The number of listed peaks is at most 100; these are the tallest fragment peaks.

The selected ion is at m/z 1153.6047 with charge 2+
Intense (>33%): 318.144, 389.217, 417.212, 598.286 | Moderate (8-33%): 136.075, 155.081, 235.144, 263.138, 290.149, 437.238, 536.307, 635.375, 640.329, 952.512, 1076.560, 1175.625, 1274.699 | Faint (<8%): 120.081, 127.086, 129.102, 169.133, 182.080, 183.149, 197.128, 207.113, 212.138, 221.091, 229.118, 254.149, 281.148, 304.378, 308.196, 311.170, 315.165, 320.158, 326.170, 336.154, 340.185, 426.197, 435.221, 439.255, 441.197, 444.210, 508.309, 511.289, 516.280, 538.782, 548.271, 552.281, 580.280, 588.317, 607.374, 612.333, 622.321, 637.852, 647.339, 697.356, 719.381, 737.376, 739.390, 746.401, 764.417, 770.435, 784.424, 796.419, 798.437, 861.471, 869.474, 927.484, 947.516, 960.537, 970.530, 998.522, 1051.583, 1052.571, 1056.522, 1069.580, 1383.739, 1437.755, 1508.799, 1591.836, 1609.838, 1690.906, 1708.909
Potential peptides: {"KADPVEPPIEVVYATVPGYVY": 0.99}
PTMs: none | Chemical formula: C110H164N22O32 | Calculated monoisotopic mass: 2305.1882 Da | Explained intensity: 71%
Ion assignments:
* 136.075 = immonium Y
* 182.080 = y_1
* 254.149 = VPG internal
* 263.138 = y_2-H2O
* 281.148 = y_2
* 308.196 = PPI internal
* 315.165 = b_3
* 318.144 = PGY internal
* 320.158 = GYV internal
* 326.170 = PVE internal
* 336.154 = YAT internal
* 340.185 = PIE internal
* 417.212 = VPGY internal
* 426.197 = y_3-H2O
* 435.221 = VYAT internal
* 437.238 = EPPI internal
* 439.255 = PIEV internal
* 441.197 = DPVE internal
* 444.210 = y_3
* 511.289 = b_5
* 536.307 = PPIEV internal
* 538.782 = b_10++
* 588.317 = b_11++
* 598.286 = y_5
* 612.333 = a_6
* 622.321 = b_6-H2O
* 635.375 = PPIEVV internal
* 637.852 = b_12++
* 640.329 = b_6
* 697.356 = y_6
* 719.381 = b_13++
* 737.376 = b_7
* 796.419 = b_15-H2O++
* 947.516 = b_9
* 1076.560 = b_10
* 1175.625 = b_11
* 1274.699 = b_12
* 1437.755 = b_13
* 1508.799 = b_14
* 1591.836 = b_15-H2O
* 1609.838 = b_15
* 1690.906 = b_16-H2O
* 1708.909 = b_16

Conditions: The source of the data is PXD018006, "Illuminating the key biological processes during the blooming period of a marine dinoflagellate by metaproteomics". Species: Prorocentrum donghaiense. Recorded for this sample: material: cells (field phytoplankton); setting: coastal sea, dinoflagellate bloom area; extract: tryptic peptides, high-pH reversed-phase fraction. Proteins were proteolysed with trypsin. The instrument in this experiment was Q Exactive HF; ions were fragmented by HCD.